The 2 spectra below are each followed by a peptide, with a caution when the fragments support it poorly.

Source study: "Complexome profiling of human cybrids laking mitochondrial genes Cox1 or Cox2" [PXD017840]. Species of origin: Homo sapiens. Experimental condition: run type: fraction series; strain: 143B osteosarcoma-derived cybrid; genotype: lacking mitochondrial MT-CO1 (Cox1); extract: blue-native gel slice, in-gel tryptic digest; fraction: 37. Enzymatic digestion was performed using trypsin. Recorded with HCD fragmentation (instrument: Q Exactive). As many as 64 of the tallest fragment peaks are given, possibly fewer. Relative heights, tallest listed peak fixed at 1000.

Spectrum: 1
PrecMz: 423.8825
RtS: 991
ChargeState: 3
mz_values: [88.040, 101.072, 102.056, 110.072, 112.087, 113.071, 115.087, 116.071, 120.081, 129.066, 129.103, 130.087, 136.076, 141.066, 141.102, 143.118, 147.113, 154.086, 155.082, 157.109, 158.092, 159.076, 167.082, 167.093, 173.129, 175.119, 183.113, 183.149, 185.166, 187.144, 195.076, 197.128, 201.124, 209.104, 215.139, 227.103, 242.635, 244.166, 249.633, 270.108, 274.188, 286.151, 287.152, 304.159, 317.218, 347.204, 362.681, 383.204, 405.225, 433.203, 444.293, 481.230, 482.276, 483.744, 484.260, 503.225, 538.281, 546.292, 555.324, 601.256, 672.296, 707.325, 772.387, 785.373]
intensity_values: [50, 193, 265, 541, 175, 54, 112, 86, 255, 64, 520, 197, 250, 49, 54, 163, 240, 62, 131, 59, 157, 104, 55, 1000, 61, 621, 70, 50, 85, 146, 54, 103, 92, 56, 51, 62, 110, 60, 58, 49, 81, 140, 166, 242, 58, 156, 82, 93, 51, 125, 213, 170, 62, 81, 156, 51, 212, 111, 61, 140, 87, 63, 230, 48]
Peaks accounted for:
175.119 → y1
304.159 → y2
433.203 → y3
546.292 → y4
772.387 → y6
538.281 → y8^2
249.633 → b3^2
362.681 → b5^2
483.744 → b7^2
157.109 → y1-H2O
158.092 → y1-NH3
286.151 → y2-H2O
481.230 → b3-NH3
707.325 → b5-NH3
167.093 → a1
227.103 → int(PE)
383.204 → int(RPE)
102.056 → E immonium
110.072 → H immonium
112.087 → R-NH3 immonium
120.081 → F immonium
Peptide matches:
1. (cam)-HFRPELEER (confidence 75%)
2. H(cam)FRPELEER (confidence 15%)

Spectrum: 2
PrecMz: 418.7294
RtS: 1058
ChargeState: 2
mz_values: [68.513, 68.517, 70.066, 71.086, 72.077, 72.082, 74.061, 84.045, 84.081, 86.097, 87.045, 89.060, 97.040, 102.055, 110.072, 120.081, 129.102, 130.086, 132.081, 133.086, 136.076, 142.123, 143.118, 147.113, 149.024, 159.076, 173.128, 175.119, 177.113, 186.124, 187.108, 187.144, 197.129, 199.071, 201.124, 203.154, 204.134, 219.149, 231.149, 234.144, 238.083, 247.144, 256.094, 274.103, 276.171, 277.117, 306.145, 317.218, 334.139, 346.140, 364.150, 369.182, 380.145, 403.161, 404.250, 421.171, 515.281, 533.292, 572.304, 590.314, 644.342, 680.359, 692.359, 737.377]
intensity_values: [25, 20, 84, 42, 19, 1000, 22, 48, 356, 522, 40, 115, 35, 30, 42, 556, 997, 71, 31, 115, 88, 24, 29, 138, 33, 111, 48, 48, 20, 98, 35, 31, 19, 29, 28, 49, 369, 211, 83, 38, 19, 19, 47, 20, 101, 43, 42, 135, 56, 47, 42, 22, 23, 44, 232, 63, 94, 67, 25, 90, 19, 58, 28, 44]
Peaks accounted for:
147.113 → y1
204.134 → y2
317.218 → y3
404.250 → y4
533.292 → y5
680.359 → y6
130.086 → y1-NH3
186.124 → y2-H2O
187.108 → y2-NH3
515.281 → y5-H2O
129.102 → a1
276.171 → a2
173.128 → int(SI-CO)
201.124 → int(SI)
277.117 → int(FE)
346.140 → int(FES-H2O)
364.150 → int(FES)
72.082 → V immonium
84.045 → E-H2O immonium
84.081 → K-NH3 immonium
86.097 → L/I immonium
102.055 → E immonium
120.081 → F immonium
Peptide matches:
1. (cam)-VFESIGK (confidence 75%)
2. VFE(cam)SIGK (confidence 15%)